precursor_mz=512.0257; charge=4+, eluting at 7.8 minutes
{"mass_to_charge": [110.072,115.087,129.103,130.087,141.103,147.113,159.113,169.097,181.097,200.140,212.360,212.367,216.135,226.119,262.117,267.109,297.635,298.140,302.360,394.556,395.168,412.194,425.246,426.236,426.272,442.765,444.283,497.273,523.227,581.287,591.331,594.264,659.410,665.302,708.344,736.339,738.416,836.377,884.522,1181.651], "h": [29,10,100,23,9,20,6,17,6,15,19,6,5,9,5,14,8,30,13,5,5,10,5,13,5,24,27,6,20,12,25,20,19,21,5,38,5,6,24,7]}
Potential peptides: {"HEQQAAAKPAEPQSKPTVK": 0.99}
Chemical formula: C88H145N27O29
Theoretical neutral mass: 2044.0702 Da
Error: +1.7 ppm
Intensity explained: 86%
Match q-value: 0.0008
Protein: UPF0422 protein lpg2959 (lpg2959, Q5ZRC3)
Protein positions: 60-78
Protein's organism: Legionella pneumophila
Identified fragments: y1-18 129.103, b7 736.339, int. PAE 298.140, imm(H) 110.072, y4 444.283, y11^2 591.331, y8^2 442.765, y8 884.522, y1-17 130.087, b6 665.302, b5 594.264, b4 523.227, y1 147.113, y6 659.410, int. PA 169.097, int. AK 200.140, b2 267.109, int. KPAE 426.236, b11^2 581.287, int. PA-28 141.103, int. PQ 226.119, b5^2 297.635, y11 1181.651, b4^2 262.117, b3 395.168, y4-18 426.272, y11^3 394.556, int. SK 216.135, a7 708.344

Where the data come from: Source species: Legionella pneumophila. The enzyme used for digestion was trypsin. The spectra come from Q Exactive, and fragmentation was by HCD.